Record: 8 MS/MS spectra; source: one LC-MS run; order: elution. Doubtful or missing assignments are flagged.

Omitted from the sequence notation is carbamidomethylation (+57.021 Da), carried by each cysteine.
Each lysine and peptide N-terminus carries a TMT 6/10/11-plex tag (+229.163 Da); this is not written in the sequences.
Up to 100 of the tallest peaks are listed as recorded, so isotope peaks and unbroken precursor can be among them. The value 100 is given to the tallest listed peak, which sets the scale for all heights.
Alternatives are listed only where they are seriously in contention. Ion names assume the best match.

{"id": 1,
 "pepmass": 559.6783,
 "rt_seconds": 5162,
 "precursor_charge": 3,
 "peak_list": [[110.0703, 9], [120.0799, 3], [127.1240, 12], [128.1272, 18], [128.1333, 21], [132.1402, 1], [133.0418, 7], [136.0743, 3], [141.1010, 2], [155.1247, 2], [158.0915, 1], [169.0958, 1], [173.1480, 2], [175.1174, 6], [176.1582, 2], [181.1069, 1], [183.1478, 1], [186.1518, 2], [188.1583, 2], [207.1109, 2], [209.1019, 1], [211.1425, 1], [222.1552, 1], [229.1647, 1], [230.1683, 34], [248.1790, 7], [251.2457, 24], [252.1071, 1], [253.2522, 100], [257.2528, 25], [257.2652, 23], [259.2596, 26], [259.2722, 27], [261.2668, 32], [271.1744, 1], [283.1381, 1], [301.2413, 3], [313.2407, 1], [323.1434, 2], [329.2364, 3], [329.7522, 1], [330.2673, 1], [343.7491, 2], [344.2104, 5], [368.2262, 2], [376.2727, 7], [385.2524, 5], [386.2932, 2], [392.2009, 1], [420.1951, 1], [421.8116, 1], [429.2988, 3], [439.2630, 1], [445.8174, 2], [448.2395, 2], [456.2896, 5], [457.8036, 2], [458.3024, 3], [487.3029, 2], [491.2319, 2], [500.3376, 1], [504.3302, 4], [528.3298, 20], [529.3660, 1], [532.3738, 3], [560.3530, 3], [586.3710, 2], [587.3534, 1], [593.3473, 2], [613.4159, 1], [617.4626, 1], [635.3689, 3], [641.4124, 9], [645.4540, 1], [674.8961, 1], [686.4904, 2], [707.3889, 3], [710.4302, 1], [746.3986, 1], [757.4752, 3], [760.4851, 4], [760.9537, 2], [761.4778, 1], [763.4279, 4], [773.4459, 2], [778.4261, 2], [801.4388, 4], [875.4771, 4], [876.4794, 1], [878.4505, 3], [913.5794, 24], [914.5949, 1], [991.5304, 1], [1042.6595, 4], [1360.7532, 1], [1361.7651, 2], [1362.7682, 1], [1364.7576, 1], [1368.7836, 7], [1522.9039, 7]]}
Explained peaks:
- 376.2727: y1+ +K
- 504.3302: y2+ +Q
- 635.3689: y3+ +M
- 763.4279: y4+ +Q
- 878.4505: y5+ +D
- 991.5304: y6+ +I
- 674.8961: y7++ +K
- 329.2364: b1+ +V
- 686.4904: b2+ +K
- 343.7491: b2++
- 914.5949: b4+ +ID
- 457.8036: b4++
- 1042.6595: b5+ +Q
- 587.3534: b6++ +M
- 487.3029: y2-NH3+
- 746.3986: y4-NH3+
- 301.2413: a1+
- 230.1683: cleaved tag
- 127.1240: tag reporter
- 128.1272: tag reporter
- 128.1333: tag reporter
What it could be:
1. VKIDQMQK (prob. 0.90)
PTMs: only the fixed ones | Formula: C66[13C]12H136N15[15N]3O19S | Species: Mytilus galloprovincialis

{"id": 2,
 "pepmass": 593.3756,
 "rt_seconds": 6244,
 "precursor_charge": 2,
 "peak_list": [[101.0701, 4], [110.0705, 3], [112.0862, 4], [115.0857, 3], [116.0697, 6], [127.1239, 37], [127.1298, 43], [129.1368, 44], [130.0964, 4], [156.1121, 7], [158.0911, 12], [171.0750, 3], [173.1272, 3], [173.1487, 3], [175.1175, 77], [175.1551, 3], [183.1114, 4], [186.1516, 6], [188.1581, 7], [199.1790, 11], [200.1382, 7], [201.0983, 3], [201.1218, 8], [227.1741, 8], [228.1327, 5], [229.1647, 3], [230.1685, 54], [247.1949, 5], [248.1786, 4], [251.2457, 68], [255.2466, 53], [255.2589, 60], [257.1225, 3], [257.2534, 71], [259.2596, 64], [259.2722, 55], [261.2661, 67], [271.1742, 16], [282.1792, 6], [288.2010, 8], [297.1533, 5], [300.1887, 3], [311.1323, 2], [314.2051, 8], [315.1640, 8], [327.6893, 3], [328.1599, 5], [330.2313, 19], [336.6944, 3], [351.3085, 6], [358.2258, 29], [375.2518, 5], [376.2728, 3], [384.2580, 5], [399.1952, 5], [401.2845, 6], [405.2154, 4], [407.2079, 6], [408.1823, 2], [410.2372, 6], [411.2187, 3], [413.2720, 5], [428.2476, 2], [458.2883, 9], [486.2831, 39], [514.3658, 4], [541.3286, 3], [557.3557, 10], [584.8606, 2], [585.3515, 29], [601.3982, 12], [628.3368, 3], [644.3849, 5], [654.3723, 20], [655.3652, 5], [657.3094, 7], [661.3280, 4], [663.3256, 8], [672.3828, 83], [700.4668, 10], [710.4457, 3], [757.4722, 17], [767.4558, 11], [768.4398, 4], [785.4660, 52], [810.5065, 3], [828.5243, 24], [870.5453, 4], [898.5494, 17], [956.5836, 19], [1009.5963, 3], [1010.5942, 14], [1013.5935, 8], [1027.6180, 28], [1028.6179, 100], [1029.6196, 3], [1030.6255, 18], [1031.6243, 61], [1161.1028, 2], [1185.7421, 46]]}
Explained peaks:
- 175.1175: y1+ +R
- 288.2010: y2+ +I
- 401.2845: y3+ +L
- 514.3658: y4+ +L
- 601.3982: y5+ +S
- 700.4668: y6+ +V
- 828.5243: y7+ +Q
- 358.2258: b1+ +Q
- 486.2831: b2+ +Q
- 585.3515: b3+ +V
- 672.3828: b4+ +S
- 785.4660: b5+ +L
- 898.5494: b6+ +L
- 158.0911: y1-NH3+
- 271.1742: y2-NH3+
- 384.2580: y3-NH3+
- 810.5065: y7-H2O+
- 654.3723: b4-H2O+
- 767.4558: b5-H2O+
- 768.4398: b5-NH3+
- 330.2313: a1+
- 458.2883: a2+
- 557.3557: a3+
- 644.3849: a4+
- 757.4722: a5+
- 584.8606: prec-NH3++
- 1185.7421: prec+
- 282.1792: internal VSL-H2O
- 297.1533: internal QVS-H2O
- 300.1887: internal VSL
- 314.2051: internal SLL
- 315.1640: internal QVS
- 413.2720: internal VSLL
- 428.2476: internal QVSL
- 101.0701: imm. Q
- 112.0862: imm. R-NH3
- 230.1685: cleaved tag
- 127.1239: tag reporter
- 127.1298: tag reporter
- 129.1368: tag reporter
What it could be:
1. QQVSLLIR (prob. 0.99)
PTMs: only the fixed ones | Formula: C50[13C]4H97N14[15N]O14 | Species: Mytilus galloprovincialis

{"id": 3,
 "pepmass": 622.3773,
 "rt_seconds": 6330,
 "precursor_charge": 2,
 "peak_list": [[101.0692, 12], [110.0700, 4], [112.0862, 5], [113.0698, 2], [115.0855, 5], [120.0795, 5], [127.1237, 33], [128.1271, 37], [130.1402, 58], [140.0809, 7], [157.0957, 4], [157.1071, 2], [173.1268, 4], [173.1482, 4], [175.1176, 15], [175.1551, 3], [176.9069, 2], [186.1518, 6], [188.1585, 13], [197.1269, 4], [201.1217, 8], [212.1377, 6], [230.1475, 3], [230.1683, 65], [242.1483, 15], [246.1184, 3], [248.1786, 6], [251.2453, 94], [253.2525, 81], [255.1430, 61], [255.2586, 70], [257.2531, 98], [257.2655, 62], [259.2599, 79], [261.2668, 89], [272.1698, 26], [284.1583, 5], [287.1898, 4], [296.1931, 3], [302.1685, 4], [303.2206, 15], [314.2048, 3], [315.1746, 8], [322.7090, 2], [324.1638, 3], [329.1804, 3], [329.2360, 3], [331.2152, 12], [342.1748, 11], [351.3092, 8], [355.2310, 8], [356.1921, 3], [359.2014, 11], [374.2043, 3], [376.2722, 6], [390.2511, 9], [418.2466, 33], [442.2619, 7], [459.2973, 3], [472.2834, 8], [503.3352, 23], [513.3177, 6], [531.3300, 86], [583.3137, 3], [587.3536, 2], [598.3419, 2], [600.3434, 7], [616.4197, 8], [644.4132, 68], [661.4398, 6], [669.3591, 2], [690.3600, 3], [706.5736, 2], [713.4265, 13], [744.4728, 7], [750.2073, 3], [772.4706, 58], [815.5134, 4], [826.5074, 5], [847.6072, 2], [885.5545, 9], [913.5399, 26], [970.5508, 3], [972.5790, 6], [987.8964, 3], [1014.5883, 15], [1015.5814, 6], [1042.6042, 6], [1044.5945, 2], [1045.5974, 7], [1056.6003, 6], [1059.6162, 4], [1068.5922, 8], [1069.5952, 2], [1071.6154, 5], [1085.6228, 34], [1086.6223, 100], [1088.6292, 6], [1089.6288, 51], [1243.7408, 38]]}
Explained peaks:
- 175.1176: y1+ +R
- 272.1698: y2+ +P
- 359.2014: y3+ +S
- 472.2834: y4+ +L
- 600.3434: y5+ +Q
- 713.4265: y6+ +I
- 826.5074: y7+ +I
- 913.5399: y8+ +S
- 331.2152: b1+ +T
- 418.2466: b2+ +S
- 531.3300: b3+ +I
- 644.4132: b4+ +I
- 772.4706: b5+ +Q
- 885.5545: b6+ +L
- 972.5790: b7+ +S
- 157.1071: y1-H2O+
- 255.1430: y2-NH3+
- 342.1748: y3-NH3+
- 583.3137: y5-NH3+
- 513.3177: b3-H2O+
- 303.2206: a1+
- 390.2511: a2+
- 503.3352: a3+
- 616.4197: a4+
- 744.4728: a5+
- 1243.7408: prec+
- 296.1931: internal SII-H2O
- 314.2048: internal SII
- 329.1804: internal QLS
- 355.2310: internal IIQ
- 442.2619: internal SIIQ
- 101.0692: imm. Q
- 112.0862: imm. R-NH3
- 230.1683: cleaved tag
- 127.1237: tag reporter
- 128.1271: tag reporter
- 130.1402: tag reporter
What it could be:
1. TSIIQLSPR (prob. 0.99)
PTMs: only the fixed ones | Formula: C52[13C]4H99N14[15N]O16 | Species: Mytilus galloprovincialis

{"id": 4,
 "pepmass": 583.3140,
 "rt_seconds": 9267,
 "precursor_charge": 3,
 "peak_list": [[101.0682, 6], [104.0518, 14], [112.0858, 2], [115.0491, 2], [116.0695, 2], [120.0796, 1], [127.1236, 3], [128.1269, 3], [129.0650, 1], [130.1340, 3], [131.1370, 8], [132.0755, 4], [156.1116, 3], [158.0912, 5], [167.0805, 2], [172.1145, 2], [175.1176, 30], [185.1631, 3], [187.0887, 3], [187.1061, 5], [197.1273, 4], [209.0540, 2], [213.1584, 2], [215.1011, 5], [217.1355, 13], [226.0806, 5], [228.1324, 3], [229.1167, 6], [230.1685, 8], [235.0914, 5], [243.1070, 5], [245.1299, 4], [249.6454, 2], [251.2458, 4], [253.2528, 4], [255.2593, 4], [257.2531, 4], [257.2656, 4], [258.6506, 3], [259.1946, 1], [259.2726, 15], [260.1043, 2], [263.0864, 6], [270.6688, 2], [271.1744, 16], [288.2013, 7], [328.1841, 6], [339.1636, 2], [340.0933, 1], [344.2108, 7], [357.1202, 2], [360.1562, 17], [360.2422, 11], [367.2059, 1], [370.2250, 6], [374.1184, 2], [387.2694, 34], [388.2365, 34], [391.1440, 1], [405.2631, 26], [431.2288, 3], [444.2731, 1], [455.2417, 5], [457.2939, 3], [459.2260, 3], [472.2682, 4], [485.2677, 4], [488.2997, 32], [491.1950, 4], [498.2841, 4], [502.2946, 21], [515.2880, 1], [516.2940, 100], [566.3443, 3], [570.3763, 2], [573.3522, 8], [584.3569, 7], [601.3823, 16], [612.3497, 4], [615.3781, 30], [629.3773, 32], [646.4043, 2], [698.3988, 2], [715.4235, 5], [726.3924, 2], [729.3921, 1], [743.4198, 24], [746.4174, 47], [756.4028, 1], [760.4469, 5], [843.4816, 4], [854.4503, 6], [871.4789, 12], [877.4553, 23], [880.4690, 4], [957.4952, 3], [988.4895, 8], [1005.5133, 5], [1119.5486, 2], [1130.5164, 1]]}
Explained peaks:
- 175.1176: y1+ +R
- 288.2013: y2+ +L
- 387.2694: y3+ +V
- 502.2946: y4+ +D
- 615.3781: y5+ +I
- 746.4174: y6+ +M
- 877.4553: y7+ +M
- 1005.5133: y8+ +Q
- 1119.5486: y9+ +N
- 388.2365: b2+ +GT
- 516.2940: b3+ +Q
- 629.3773: b4+ +L
- 743.4198: b5+ +N
- 871.4789: b6+ +Q
- 158.0912: y1-NH3+
- 271.1744: y2-NH3+
- 485.2677: y4-NH3+
- 729.3921: y6-NH3+
- 988.4895: y8-NH3+
- 370.2250: b2-H2O+
- 498.2841: b3-H2O+
- 612.3497: b4-NH3+
- 726.3924: b5-NH3+
- 854.4503: b6-NH3+
- 259.1946: a1+
- 360.2422: a2+
- 488.2997: a3+
- 601.3823: a4+
- 715.4235: a5+
- 843.4816: a6+
- 185.1631: internal VL-CO
- 187.1061: internal DV-CO
- 213.1584: internal VL
- 215.1011: internal DV
- 217.1355: internal MI-CO
- 228.1324: internal LN
- 229.1167: internal ID
- 235.0914: internal MM-CO
- 243.1070: internal NQ
- 245.1299: internal MI
- 260.1043: internal QM
- 263.0864: internal MM
- 328.1841: internal IDV
- 360.1562: internal MID
- 391.1440: internal QMM
- 459.2260: internal MIDV
- 491.1950: internal MMID
- 104.0518: imm. M
- 112.0858: imm. R-NH3
- 230.1685: cleaved tag
- 127.1236: tag reporter
- 128.1269: tag reporter
- 130.1340: tag reporter
- 131.1370: tag reporter
What it could be:
1. GTQLNQMMIDVLR (prob. 0.99)
PTMs: only the fixed ones | Formula: C71[13C]4H131N20[15N]O22S2

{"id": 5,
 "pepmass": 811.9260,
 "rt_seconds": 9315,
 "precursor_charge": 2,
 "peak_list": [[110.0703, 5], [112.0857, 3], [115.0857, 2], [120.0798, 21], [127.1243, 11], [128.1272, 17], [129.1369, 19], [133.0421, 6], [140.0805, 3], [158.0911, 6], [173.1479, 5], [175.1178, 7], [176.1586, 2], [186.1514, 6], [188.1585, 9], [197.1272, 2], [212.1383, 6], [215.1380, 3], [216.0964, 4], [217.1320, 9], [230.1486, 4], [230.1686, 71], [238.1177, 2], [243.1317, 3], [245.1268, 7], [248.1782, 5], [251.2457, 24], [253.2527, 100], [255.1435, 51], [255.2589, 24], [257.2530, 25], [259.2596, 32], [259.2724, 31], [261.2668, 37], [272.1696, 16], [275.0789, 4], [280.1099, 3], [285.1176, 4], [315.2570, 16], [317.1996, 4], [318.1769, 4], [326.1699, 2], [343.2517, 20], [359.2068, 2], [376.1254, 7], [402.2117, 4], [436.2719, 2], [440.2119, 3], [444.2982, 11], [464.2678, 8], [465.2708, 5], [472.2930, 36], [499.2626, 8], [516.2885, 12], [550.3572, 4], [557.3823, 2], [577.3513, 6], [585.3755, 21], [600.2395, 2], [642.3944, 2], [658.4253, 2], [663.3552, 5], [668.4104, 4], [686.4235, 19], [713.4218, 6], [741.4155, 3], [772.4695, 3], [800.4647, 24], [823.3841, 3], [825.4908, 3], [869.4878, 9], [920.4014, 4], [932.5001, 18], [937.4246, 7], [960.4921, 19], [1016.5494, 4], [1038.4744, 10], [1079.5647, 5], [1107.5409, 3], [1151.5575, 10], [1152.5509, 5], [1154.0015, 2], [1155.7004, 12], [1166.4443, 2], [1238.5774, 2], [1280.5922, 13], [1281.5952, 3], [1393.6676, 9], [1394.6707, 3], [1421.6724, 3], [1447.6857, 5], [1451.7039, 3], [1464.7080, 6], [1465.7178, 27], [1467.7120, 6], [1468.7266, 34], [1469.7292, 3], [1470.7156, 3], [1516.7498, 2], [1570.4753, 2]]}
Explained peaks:
- 175.1178: y1+ +R
- 272.1696: y2+ +P
- 516.2885: y4+ +PF
- 663.3552: y5+ +F
- 823.3841: y6+ +C
- 937.4246: y7+ +N
- 1038.4744: y8+ +T
- 1151.5575: y9+ +I
- 1280.5922: y10+ +E
- 343.2517: b1+ +L
- 472.2930: b2+ +E
- 585.3755: b3+ +I
- 686.4235: b4+ +T
- 800.4647: b5+ +N
- 960.4921: b6+ +C
- 158.0911: y1-NH3+
- 255.1435: y2-NH3+
- 402.2117: y3-NH3+
- 499.2626: y4-NH3+
- 920.4014: y7-NH3+
- 668.4104: b4-H2O+
- 315.2570: a1+
- 444.2982: a2+
- 557.3823: a3+
- 658.4253: a4+
- 772.4695: a5+
- 932.5001: a6+
- 376.1254: internal TNC
- 112.0857: imm. R-NH3
- 120.0798: imm. F
- 133.0421: imm. C(cam)
- 230.1686: cleaved tag
- 127.1243: tag reporter
- 128.1272: tag reporter
- 129.1369: tag reporter
- 1152.5509: y9+ isotope
- 1281.5952: y10+ isotope
What it could be:
1. LEITNCFPFPR (prob. 0.99)
PTMs: only the fixed ones | Formula: C72[13C]4H116N17[15N]O19S

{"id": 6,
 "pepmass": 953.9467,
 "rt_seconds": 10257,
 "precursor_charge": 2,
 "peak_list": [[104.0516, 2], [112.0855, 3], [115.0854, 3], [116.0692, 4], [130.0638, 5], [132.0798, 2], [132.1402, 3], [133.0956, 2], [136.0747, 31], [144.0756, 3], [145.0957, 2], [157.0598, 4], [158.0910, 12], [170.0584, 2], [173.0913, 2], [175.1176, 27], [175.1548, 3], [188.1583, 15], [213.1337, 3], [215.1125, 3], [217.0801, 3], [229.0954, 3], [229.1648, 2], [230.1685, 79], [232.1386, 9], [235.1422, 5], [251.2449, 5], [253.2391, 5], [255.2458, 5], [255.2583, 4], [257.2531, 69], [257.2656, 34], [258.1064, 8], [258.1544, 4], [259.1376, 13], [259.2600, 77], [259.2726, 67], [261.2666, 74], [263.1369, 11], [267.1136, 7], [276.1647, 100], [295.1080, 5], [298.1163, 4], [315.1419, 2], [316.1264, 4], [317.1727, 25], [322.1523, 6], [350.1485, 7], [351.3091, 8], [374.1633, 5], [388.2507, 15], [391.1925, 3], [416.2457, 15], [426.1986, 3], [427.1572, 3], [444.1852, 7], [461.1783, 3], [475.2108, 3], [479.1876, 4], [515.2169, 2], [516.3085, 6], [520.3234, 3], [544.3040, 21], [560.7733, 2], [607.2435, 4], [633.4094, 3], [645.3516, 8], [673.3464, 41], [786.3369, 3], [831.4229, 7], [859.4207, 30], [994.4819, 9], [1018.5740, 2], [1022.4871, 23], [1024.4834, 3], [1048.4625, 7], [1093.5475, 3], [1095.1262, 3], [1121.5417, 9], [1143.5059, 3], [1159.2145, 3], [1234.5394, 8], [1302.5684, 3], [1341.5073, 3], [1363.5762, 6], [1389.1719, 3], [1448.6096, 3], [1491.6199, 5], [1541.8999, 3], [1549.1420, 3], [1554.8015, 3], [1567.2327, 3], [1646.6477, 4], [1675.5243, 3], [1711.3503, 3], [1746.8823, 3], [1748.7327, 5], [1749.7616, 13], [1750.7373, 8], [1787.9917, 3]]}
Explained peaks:
- 175.1176: y1+ +R
- 276.1647: y2+ +T
- 391.1925: y3+ +D
- 786.3369: y6+ +YMT
- 1048.4625: y8+ +YV
- 1234.5394: y9+ +W
- 1363.5762: y10+ +E
- 1491.6199: y11+ +Q
- 416.2457: b1+ +W
- 544.3040: b2+ +Q
- 673.3464: b3+ +E
- 859.4207: b4+ +W
- 1022.4871: b5+ +Y
- 1121.5417: b6+ +V
- 158.0910: y1-NH3+
- 258.1544: y2-H2O+
- 259.1376: y2-NH3+
- 374.1633: y3-NH3+
- 475.2108: y4-NH3+
- 388.2507: a1+
- 516.3085: a2+
- 645.3516: a3+
- 831.4229: a4+
- 426.1986: internal YVY
- 444.1852: internal QEW
- 461.1783: internal EWY-H2O
- 479.1876: internal EWY
- 607.2435: internal QEWY
- 104.0516: imm. M
- 112.0855: imm. R-NH3
- 136.0747: imm. Y
- 230.1685: cleaved tag
What it could be:
1. WQEWYVYMTDTR (prob. 0.99)
PTMs: only the fixed ones | Formula: C86[13C]4H124N19[15N]O24S | Species: Mytilus galloprovincialis

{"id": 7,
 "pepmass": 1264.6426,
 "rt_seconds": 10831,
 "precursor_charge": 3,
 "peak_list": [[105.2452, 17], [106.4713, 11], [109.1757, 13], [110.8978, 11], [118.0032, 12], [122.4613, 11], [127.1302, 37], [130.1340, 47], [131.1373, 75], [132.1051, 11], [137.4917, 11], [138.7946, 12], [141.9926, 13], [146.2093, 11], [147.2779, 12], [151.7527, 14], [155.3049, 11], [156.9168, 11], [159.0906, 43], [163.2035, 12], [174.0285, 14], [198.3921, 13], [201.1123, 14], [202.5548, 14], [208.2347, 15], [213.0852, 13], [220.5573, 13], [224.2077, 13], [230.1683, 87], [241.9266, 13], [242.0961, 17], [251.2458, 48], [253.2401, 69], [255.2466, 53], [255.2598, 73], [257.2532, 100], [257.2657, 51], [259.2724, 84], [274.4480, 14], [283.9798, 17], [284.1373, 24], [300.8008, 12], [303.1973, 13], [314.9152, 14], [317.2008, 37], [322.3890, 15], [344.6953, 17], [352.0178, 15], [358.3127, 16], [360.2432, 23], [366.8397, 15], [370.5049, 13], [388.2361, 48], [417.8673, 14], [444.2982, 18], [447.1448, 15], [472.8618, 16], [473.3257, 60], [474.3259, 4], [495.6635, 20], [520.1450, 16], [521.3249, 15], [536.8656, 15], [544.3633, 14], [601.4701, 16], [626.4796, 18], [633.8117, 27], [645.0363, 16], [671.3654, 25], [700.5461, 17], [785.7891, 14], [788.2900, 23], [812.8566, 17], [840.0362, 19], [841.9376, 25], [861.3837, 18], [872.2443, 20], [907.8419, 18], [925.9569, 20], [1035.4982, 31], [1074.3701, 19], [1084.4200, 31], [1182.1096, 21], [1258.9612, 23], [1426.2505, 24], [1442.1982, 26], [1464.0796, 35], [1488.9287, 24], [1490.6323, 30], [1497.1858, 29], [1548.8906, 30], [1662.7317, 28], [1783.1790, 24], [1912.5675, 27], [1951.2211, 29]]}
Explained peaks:
- 473.3257: y2+ +PK
- 544.3633: y3+ +A
- 317.2008: b1+ +S
- 388.2361: b2+ +A
- 671.3654: b4+ +PW
- 1035.4982: b7+ +YSN
- 360.2432: a2+
- 1258.9612: prec-NH3+++
- 159.0906: imm. W
- 230.1683: cleaved tag
- 127.1302: tag reporter
- 130.1340: tag reporter
- 131.1373: tag reporter
- 474.3259: y2+ isotope
What it could be:
1. SAPWYSNWLPDITGETDSVDKYTYAPK (prob. 0.60)

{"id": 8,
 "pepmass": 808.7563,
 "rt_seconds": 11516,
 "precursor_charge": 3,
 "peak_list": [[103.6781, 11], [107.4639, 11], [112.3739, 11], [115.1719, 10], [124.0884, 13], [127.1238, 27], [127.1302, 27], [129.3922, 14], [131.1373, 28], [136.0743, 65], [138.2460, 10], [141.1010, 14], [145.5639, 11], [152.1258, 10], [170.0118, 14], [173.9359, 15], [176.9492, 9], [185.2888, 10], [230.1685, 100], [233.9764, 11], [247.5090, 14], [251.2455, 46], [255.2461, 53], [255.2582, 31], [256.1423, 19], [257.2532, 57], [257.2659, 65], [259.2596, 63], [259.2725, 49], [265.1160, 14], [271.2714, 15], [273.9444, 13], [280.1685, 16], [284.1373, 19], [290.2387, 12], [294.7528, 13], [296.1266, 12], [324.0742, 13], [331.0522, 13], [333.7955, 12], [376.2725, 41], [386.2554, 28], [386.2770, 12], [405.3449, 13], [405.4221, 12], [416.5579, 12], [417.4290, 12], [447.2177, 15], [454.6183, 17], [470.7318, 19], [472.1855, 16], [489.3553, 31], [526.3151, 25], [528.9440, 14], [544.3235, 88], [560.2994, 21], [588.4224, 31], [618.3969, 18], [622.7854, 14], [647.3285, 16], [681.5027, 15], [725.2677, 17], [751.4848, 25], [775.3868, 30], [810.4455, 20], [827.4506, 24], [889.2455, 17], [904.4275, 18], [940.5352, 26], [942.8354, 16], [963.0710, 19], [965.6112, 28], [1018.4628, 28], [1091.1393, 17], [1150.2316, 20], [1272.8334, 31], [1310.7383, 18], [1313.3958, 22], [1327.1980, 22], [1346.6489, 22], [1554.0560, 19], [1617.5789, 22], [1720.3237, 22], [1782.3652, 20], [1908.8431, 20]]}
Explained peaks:
- 376.2725: y1+ +K
- 618.3969: y3+ +LE
- 447.2177: b2+ +GC
- 560.2994: b3+ +L
- 647.3285: b4+ +S
- 775.3868: b5+ +Q
- 904.4275: b6+ +E
- 1018.4628: b7+ +N
- 230.1685: cleaved tag
- 127.1238: tag reporter
- 127.1302: tag reporter
- 131.1373: tag reporter
What it could be:
1. GCLSQENMNLVMSLLEK (prob. 0.90)
PTMs: only the fixed ones | Formula: C97[13C]8H180N24[15N]2O32S3 | Species: Mytilus galloprovincialis

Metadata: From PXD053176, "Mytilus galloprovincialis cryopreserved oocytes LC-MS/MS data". The material is from Mytilus galloprovincialis. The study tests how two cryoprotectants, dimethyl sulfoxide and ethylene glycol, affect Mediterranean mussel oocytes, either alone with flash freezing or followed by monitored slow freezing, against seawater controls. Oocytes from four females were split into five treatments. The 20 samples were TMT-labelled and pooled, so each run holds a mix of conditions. The sample: material: oocytes; multiplexed conditions: seawater control, DMSO 1.5 M, ethylene glycol 1.5 M, each cryoprotectant with flash freezing or monitored slow freezing; fraction: 7. Digestion protease: trypsin. The mass spectrometer used for acquisition was LTQ Orbitrap Elite.